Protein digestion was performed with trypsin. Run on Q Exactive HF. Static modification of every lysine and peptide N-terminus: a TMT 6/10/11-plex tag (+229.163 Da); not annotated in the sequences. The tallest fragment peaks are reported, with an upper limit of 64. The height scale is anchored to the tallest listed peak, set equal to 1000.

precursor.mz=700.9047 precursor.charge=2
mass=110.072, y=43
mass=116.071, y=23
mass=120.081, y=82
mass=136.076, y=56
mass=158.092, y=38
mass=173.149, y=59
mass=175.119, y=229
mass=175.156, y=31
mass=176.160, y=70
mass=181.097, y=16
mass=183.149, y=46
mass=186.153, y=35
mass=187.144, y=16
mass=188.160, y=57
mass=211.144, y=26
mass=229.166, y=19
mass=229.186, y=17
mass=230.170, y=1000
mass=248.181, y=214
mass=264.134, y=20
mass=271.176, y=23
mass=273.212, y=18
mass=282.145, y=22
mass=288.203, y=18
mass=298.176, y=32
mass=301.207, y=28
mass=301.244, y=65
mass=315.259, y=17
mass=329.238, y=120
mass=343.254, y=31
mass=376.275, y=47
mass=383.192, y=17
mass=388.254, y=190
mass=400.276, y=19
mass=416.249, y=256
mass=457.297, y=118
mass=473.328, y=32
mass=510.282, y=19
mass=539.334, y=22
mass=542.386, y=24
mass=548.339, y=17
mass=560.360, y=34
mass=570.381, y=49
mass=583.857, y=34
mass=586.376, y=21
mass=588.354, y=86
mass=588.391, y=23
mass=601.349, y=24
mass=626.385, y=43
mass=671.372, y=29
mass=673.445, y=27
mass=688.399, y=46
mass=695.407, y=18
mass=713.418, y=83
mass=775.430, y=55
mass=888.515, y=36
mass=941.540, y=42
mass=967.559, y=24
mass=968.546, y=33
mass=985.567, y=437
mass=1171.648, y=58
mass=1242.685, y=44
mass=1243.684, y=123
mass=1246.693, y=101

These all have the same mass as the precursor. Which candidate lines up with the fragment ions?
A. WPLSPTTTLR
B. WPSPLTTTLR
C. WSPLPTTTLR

A, WPLSPTTTLR. Totals of matched b and y ions: 9 for A, 5 for B and 6 for C.

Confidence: almost certain
Ion assignments: 175.12 [y1] | 288.20 [y2] | 688.40 [y6] | 775.43 [y7] | 888.52 [y8] | 985.57 [y9] | 416.25 [b1] | 626.39 [b3] | 713.42 [b4] | 158.09 [y1-17] | 271.18 [y2-17] | 671.37 [y6-17] | 967.56 [y9-18] | 968.55 [y9-17] | 695.41 [b4-18] | 388.25 [a1] | 298.18 [internal-PLS] | 230.17 [intact tag]